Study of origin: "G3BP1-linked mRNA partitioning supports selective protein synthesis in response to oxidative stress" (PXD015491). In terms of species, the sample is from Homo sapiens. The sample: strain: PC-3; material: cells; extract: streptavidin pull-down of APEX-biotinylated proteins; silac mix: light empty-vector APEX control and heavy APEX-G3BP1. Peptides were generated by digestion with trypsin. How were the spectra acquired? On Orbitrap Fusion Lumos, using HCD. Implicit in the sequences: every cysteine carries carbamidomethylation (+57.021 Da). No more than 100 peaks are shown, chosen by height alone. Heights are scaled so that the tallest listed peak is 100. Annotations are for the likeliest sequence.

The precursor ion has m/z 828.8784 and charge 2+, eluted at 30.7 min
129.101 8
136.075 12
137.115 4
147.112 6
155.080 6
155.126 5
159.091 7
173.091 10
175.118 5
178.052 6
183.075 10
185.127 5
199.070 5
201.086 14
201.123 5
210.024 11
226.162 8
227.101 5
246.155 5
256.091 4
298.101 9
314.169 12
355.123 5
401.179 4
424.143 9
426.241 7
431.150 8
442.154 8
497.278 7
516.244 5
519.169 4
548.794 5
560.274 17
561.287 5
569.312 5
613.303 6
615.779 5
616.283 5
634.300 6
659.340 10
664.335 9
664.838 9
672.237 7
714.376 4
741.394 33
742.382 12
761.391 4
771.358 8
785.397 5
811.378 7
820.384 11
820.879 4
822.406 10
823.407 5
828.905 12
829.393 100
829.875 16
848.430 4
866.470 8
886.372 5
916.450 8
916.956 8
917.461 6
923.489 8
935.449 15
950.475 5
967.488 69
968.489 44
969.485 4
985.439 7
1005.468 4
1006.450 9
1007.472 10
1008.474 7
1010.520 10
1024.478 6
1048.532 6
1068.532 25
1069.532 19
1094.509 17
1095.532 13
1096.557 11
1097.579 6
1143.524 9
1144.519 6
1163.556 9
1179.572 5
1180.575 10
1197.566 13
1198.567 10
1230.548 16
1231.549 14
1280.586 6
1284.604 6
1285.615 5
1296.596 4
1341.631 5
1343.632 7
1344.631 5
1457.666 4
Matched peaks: 155.126 y1, 226.162 y2, 426.241 y4, 497.278 y5, 741.394 y7, 967.488 y9, 1068.532 y10, 1197.566 y11, 1284.604 y12, 1341.631 y13, 201.086 b2, 137.115 y1-H2O, 950.475 y9-NH3, 1179.572 y11-H2O, 634.300 y12-NH3++, 183.075 b2-H2O, 298.101 b3-H2O, 355.123 b4-H2O, 442.154 b5-H2O, 672.237 b7-H2O, 173.091 a2, 516.244 internal PFAAE, 968.489 y9 isotope, 969.485 y9 2nd isotope, 1069.532 y10 isotope, 1198.567 y11 isotope, 1285.615 y12 isotope
ID: EADGSETPEPFAAEAK[+8.0142]
Probability correct: 99%
Other candidates: nothing close
Elemental formula: C64[13C]6H105N15[15N]2O29
Error: +1.0 ppm
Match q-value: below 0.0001
Organism: Homo sapiens
Residues the ladder does not order: E1-A2, P8-E9, P10-F11, A13-E14